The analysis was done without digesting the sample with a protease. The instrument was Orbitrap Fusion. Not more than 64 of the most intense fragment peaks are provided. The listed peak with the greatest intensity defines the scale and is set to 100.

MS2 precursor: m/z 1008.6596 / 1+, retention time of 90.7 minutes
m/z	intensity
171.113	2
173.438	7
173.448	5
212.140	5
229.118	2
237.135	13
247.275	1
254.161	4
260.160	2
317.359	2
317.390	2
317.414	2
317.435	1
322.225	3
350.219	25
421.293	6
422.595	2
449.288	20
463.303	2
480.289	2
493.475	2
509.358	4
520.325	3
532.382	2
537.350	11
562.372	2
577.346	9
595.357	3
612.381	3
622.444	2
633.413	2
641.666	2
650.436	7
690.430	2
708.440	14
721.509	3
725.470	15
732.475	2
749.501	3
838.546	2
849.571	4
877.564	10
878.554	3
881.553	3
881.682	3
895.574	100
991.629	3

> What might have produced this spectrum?
AVIPRLVQL
Confidence: confident

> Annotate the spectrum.
* 725.47 = y6
* 708.44 = y6-17
* 537.35 = b5
* 877.56 = b8
* 650.44 = b6
* 849.57 = a8
* 509.36 = a5
* 520.33 = b5-17
* 721.51 = a7
* 991.63 = precursor-17
* 749.50 = b7
* 732.48 = b7-17
* 171.11 = b2
* 838.55 = y7
* 622.44 = a6
* 633.41 = b6-17
* 260.16 = y2